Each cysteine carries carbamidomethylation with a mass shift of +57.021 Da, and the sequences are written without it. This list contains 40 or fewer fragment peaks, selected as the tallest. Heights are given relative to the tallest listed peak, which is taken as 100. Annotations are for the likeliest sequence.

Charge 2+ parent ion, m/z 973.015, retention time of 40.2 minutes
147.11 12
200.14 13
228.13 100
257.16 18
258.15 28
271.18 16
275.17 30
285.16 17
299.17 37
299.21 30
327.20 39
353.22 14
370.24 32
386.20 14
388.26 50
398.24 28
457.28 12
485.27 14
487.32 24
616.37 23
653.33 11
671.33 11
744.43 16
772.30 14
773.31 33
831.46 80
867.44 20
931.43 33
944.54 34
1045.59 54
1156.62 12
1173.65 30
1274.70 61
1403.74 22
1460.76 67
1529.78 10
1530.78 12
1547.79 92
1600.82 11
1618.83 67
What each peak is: y1 147.11 | a3 200.14 | b3 228.13 | y2-H2O 257.16 | y2-NH3 258.15 | y2 275.17 | a4 299.21 | b4 327.20 | y3-H2O 370.24 | y3 388.26 | b5 398.24 | a6 457.28 | b6 485.27 | y4 487.32 | y5 616.37 | b8-H2O 653.33 | b8 671.33 | y6 744.43 | y7 831.46 | y8 944.54 | y9 1045.59 | y10-NH3 1156.62 | y10 1173.65 | y11 1274.70 | y12 1403.74 | y13 1460.76 | y14-H2O 1529.78 | y14-NH3 1530.78 | y14 1547.79 | y15-H2O 1600.82 | y15 1618.83
What it could be:
1. GGIVASGETQTLSQEVIQK (confident)
Chemical formula: C82H141N23O31
Explained intensity: 84%
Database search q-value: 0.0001
From protein: High-affinity branched-chain amino acid transport ATP-binding protein (braG or livF, Q55753)
Protein positions: 227-245
Protein's organism: Synechocystis sp.
Precursor neutral mass: 1944.015 Da
Residues the ladder does not order: G1-I3

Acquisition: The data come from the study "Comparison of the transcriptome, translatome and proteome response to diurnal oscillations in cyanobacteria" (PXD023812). Organism of origin: Synechocystis sp. PCC 6803 substr. GT-I. Experimental condition: strain: PCC 6803 substrain GT-I; material: cells; medium: BG-11; setting: turbidostat photobioreactor, artificial day-night light regime, 7% CO2. Protease used: trypsin. Spectra were acquired by HCD fragmentation; the instrument was Q Exactive HF.